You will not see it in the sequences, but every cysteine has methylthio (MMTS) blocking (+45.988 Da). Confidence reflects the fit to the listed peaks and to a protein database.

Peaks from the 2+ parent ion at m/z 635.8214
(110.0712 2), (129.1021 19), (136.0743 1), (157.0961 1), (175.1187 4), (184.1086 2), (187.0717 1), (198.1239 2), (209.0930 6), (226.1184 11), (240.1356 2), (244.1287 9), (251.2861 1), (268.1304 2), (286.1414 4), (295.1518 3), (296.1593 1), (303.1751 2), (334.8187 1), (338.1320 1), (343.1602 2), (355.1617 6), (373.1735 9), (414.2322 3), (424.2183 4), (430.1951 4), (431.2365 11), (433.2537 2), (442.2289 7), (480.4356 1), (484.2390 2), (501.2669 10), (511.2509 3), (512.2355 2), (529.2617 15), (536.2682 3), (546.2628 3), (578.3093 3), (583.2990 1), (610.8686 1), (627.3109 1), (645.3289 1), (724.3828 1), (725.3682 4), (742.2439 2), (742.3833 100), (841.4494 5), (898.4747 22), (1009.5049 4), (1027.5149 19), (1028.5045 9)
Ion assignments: y1 +R = 175.1187, y2 +Q = 303.1751, y3 +Q = 431.2365, y4 +D = 546.2628, y5 +V = 645.3289, y6 +P = 742.3833, y7 +V = 841.4494, y8 +G = 898.4747, y9 +E = 1027.5149, y10²⁺ +K = 578.3093, b2 +DK = 244.1287, b3 +E = 373.1735, b4 +G = 430.1951, b5 +V = 529.2617, y9-H2O = 1009.5049, b2-H2O = 226.1184, b3-H2O = 355.1617, b5-H2O = 511.2509, b5-NH3 = 512.2355, a5 = 501.2669, precursor-NH3²⁺ = 627.3109, int GV-CO = 129.1021, int GV = 157.0961, int EG = 187.0717, int EGV-H2O = 268.1304, int EGV = 286.1414, int VDQ = 343.1602, int KEGV = 414.2322
Suggested sequence: DKEGVPVDQQR
Reliability: 99%
PTMs: none
Theoretical neutral mass: 1269.6313 Da
Bond coverage: 10 of 10
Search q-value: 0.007
Stretches of unproven order: none

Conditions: Cleaved with trypsin. Spectra were acquired by HCD fragmentation; the instrument was Orbitrap Exploris 480.